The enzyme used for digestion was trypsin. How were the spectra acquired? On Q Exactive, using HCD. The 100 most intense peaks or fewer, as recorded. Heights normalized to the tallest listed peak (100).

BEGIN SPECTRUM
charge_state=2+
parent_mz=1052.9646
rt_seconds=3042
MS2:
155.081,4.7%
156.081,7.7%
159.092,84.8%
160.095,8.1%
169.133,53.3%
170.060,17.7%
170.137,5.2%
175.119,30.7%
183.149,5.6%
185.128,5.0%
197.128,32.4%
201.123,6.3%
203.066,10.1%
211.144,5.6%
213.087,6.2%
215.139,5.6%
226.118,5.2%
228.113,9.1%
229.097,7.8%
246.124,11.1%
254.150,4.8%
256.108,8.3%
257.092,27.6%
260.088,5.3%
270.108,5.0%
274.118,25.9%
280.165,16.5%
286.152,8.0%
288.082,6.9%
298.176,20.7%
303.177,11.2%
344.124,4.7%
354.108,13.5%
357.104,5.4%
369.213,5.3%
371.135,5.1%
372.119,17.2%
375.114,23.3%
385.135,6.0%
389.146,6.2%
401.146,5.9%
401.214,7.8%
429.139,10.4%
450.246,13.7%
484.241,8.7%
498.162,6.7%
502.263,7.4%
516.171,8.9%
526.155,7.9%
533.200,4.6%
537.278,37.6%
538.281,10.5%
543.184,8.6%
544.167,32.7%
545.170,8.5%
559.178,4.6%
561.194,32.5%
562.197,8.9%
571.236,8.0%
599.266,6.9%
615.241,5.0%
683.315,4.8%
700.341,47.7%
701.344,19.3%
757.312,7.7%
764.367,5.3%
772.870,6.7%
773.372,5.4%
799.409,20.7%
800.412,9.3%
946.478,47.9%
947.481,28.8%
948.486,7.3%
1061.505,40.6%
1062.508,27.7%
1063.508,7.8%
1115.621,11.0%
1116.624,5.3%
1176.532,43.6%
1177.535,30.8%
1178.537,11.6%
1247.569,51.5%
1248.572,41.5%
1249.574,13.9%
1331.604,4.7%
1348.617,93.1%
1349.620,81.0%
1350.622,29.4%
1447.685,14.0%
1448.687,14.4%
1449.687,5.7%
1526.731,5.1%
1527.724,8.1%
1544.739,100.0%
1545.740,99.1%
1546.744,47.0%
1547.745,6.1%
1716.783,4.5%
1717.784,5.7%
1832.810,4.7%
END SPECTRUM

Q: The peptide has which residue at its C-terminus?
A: Arginine, symbol R.

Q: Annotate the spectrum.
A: 159.092 -> imm(W) | 160.095 -> imm(W) M+1 | 169.133 -> internal-PV-28 | 170.137 -> internal-PV-28 M+1 | 175.119 -> y1 | 197.128 -> internal-PV | 201.123 -> internal-VT | 203.066 -> internal-SN[+0.9840] | 213.087 -> internal-DP | 246.124 -> a2 | 256.108 -> b2-18 | 260.088 -> internal-SN[+0.9840]G | 270.108 -> internal-GDP | 274.118 -> b2 | 280.165 -> internal-PVT-18 | 286.152 -> y2-17 | 288.082 -> internal-N[+0.9840]GD | 298.176 -> internal-PVT | 303.177 -> y2 | 369.213 -> internal-PVTA | 371.135 -> b3-18 | 372.119 -> b3-17 | 375.114 -> internal-SN[+0.9840]GD | 385.135 -> internal-N[+0.9840]GDP | 389.146 -> b3 | 429.139 -> b4-17 | 450.246 -> y3 | 484.241 -> internal-PVTAD | 533.200 -> a5 | 537.278 -> y4 | 538.281 -> y4 M+1 | 543.184 -> b5-18 | 544.167 -> b5-17 | 545.170 -> b5-17 M+1 | 561.194 -> b5 | 562.197 -> b5 M+1 | 599.266 -> internal-PVTADD | 683.315 -> y5-17 | 700.341 -> y5 | 701.344 -> y5 M+1 | 757.312 -> b7 | 772.870 -> y13^2 | 773.372 -> y13^2 M+1 | 799.409 -> y6 | 800.412 -> y6 M+1 | 946.478 -> y7 | 947.481 -> y7 M+1 | 948.486 -> y7 M+2 | 1061.505 -> y8 | 1062.508 -> y8 M+1 | 1063.508 -> y8 M+2 | 1176.532 -> y9 | 1177.535 -> y9 M+1 | 1178.537 -> y9 M+2 | 1247.569 -> y10 | 1248.572 -> y10 M+1 | 1249.574 -> y10 M+2 | 1348.617 -> y11 | 1349.620 -> y11 M+1 | 1350.622 -> y11 M+2 | 1447.685 -> y12 | 1448.687 -> y12 M+1 | 1449.687 -> y12 M+2 | 1526.731 -> y13-18 | 1527.724 -> y13-17 | 1544.739 -> y13 | 1545.740 -> y13 M+1 | 1546.744 -> y13 M+2 | 1547.745 -> y13 M+3 | 1716.783 -> y15 | 1717.784 -> y15 M+1

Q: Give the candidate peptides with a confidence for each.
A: WSN[+0.9840]GDPVTADDFVYSFQR (prob. 99%)

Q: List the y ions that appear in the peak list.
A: y1, y2, y3, y4, y5, y6, y7, y8, y9, y10, y11, y12, y13 and y15.

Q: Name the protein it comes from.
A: Oligopeptide transport system permease protein B (oppA, B6EH49), residues 120 to 137.